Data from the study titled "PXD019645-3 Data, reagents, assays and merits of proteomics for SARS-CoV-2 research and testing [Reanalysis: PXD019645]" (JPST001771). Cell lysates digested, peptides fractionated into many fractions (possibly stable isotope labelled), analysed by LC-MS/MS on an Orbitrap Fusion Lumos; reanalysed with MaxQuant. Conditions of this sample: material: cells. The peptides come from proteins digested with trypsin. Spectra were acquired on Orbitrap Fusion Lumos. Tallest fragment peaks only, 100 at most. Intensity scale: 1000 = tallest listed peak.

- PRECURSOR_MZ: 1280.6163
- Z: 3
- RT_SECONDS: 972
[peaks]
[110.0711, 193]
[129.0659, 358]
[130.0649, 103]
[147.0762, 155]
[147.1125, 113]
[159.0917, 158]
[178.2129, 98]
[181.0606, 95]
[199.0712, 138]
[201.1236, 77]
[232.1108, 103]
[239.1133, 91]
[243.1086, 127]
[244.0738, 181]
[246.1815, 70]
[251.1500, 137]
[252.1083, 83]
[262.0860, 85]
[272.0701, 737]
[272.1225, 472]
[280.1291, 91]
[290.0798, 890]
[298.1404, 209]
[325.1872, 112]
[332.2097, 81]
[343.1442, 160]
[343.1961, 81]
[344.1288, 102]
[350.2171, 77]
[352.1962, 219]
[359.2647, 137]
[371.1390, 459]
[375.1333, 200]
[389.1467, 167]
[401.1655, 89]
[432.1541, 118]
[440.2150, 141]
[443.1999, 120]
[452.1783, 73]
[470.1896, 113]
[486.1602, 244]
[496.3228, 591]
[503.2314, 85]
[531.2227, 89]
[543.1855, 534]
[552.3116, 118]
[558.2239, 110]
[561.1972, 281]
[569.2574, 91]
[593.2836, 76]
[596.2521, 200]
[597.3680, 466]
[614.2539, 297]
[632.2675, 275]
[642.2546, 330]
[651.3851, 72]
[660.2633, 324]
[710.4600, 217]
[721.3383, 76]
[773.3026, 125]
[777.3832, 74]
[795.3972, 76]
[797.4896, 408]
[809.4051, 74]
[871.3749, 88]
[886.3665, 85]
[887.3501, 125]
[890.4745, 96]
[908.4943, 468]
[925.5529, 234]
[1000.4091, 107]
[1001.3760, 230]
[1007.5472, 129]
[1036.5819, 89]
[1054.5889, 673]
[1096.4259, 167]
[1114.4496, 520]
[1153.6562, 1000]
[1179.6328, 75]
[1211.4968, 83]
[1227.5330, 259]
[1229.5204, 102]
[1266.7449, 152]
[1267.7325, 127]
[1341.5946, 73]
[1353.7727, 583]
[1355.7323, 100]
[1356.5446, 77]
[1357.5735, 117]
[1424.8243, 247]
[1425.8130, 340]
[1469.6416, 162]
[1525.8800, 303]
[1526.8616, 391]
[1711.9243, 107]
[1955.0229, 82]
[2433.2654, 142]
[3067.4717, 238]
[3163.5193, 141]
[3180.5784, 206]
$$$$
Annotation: 147.11 y1, 246.18 y2, 359.26 y3, 496.32 y4, 597.37 y5, 710.46 y6, 797.49 y7, 925.55 y8, 1054.59 y9, 1153.66 y10, 1266.74 y11, 1353.77 y12, 1424.82 y13, 1525.88 y14, 1711.92 y15, 3067.47 y27, 3180.58 y28, 290.08 b2, 389.15 b3, 561.20 b5, 660.26 b6, 773.30 b14^2+, 887.35 b16^2+, 1036.58 y9-H2O, 3163.52 y28-NH3, 272.07 b2-H2O, 371.14 b3-H2O, 486.16 b4-H2O, 543.19 b5-H2O, 642.25 b6-H2O, 262.09 a2, 632.27 a6, 201.12 SI internal, 239.11 TH internal, 243.11 NQ internal, 251.15 HL internal, 252.11 NH internal, 272.12 VDG internal, 350.22 HLV internal, 352.20 LTH internal, 375.13 C(+57.02)VD internal, 432.15 C(+57.02)VDG internal, 110.07 imm H, 159.09 imm W
Sequence: EC(+57.02)VDGVLGGEDYNHNNINQWTASIVEQSLTHLVK (confident)
PTMs: carbamidomethylation on C2; Molecular formula: C165H255N47O57S; Error: +1.3 ppm; Matched intensity: 61%; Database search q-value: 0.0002; Neutral mass: 3838.827 Da